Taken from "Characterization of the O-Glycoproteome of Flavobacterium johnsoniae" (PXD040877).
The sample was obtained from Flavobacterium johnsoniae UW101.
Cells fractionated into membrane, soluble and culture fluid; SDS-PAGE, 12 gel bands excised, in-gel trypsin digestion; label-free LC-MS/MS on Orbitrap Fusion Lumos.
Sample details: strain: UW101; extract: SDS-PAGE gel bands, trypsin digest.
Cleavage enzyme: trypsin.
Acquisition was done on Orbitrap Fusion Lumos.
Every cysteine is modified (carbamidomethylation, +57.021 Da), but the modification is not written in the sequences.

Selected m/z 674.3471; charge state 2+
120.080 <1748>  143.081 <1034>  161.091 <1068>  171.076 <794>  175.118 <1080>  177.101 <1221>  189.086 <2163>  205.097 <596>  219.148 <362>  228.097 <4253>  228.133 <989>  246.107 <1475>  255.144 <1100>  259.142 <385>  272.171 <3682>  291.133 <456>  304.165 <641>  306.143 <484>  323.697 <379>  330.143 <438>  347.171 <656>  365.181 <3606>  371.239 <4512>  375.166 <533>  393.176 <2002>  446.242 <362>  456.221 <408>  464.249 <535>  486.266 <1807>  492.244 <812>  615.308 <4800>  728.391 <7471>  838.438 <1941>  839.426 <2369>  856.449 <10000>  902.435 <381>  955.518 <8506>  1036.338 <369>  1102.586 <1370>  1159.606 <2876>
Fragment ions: 120.080 Imm-F, 161.091 a2, 171.076 b2-H2O, 175.118 y1, 177.101 int(GF-CO), 189.086 b2, 205.097 int(GF), 228.097 b3-H2O, 228.133 int(VQ), 246.107 b3, 255.144 y2-NH3, 272.171 y2, 304.165 int(GFV), 306.143 int(TGF), 365.181 a4, 371.239 y3, 375.166 b4-H2O, 393.176 b4, 464.249 a5, 486.266 y4, 492.244 b5, 615.308 y5, 728.391 y6, 838.438 y7-H2O, 839.426 y7-NH3, 856.449 y7, 955.518 y8, 1102.586 y9, 1159.606 y10
Candidate sequences:
1. STGFVQLEDVPR, very strong
Mass error: -2.5 ppm
Intensity explained: 93%
Bond coverage: 10 of 11
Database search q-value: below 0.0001
Protein match: Cell shape-determining protein MreC (Fjoh_1457, A5FJX7)
Observed mass: 1346.680 Da